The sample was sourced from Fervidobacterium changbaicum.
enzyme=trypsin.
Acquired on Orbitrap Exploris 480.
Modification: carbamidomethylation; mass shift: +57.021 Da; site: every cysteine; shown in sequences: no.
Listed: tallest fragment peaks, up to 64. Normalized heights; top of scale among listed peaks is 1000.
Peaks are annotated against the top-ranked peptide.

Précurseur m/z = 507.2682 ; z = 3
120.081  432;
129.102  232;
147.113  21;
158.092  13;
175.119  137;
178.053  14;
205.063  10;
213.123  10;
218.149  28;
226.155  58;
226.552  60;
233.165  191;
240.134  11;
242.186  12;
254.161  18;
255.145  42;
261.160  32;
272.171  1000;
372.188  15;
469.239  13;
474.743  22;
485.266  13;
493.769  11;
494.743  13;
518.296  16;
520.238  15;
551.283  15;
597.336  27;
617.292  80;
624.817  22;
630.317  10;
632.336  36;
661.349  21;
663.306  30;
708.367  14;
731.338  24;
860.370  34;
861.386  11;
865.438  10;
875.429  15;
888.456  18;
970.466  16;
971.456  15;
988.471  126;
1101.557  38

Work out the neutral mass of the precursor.
1518.783 Da, from (m/z − 1.00728) × 3.

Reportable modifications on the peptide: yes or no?
No, there is none to report.

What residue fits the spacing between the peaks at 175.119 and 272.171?
Delta = 97.052; match: proline (P) (residue mass 97.053).

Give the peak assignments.
175.119 is y1 +R | 272.171 is y2 +P | 663.306 is y5 +EFD | 888.456 is y7 +PK | 630.317 is y10^2+ +KEN | 261.160 is b2 +FL | 518.296 is b4 +KE | 632.336 is b5 +N | 493.769 is b8^2+ +PKE | 624.817 is b10^2+ +FD | 158.092 is y1-17 | 254.161 is y2-18 | 255.145 is y2-17 | 233.165 is a2 | 226.155 is int. PK | 242.186 is int. LK | 372.188 is int. KEN | 469.239 is int. KENP | 520.238 is int. KEFD | 617.292 is int. PKEFD | 120.081 is F immonium

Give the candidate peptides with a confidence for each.
FLKENPKEFDPR
ID confidence: firm, 99%

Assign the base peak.
m/z 272.171, ion y2, the last 2 residues (PR), charge 1+.

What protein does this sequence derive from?
Fructose-1,6-bisphosphate aldolase, class II (fba, A0ABX5QPG2), residues 273 to 284.

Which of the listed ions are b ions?
b2, b4, b5, b8 and b10.